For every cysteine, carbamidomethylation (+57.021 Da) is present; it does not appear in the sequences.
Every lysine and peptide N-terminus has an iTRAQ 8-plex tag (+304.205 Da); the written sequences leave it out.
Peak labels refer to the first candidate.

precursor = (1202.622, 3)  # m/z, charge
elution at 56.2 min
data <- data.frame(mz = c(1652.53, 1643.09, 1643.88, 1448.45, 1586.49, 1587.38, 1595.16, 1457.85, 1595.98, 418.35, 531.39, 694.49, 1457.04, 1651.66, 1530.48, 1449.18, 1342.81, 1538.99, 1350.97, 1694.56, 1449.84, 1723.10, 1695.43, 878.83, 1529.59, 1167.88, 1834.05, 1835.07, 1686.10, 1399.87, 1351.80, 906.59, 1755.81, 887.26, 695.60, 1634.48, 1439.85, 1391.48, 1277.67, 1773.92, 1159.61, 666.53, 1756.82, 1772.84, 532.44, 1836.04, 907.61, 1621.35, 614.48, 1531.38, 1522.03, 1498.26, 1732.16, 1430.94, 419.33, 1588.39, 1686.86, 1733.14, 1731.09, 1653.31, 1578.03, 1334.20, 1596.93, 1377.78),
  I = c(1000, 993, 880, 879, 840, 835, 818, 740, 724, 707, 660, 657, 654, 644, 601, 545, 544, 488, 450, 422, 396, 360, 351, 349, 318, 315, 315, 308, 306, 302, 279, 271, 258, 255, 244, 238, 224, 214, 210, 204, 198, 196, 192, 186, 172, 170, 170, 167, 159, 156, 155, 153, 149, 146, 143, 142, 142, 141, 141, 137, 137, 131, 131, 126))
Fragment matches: y15+ at 1772.84, y15++ at 887.26, y23++ at 1350.97, y25++ +PD at 1457.04, y27++ +LY at 1595.16, b1+ +I at 418.35, b2+ +L at 531.39, b3+ +Y at 694.49, b5+ +PD at 906.59, b8+ +LEE at 1277.67, b13+ at 1834.05, b17++ at 1167.88, y15-NH3+ at 1755.81, a3+ at 666.53, b1+ 13C at 419.33, b2+ 13C at 532.44, b3+ 13C at 695.60, b5+ 13C at 907.61, y15-NH3+ 13C at 1756.82, y15+ 13C at 1773.92, b13+ 13C at 1835.07
Proposed sequence: ILYPDLEEVQTLDNTERGSGGFGSTGKN
Confidence: strong
Mods: only the fixed ones; Formula: C142[13C]14H249N41[15N]2O54; Calculated mass: 3604.8470 Da; Intensity explained: 31%; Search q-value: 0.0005; Neutral mass: 3604.844 Da; Order not fixed by the main ion series: P4-D5, L6-E8, V9-D13, N14-R17, G18-N28

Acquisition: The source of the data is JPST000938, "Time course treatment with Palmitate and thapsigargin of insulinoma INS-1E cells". The sample was sourced from Rattus rattus. Protein cleavage by trypsin. Acquisition: CID on LTQ Orbitrap Velos. Expect fragment mass errors of up to 0.5 m/z.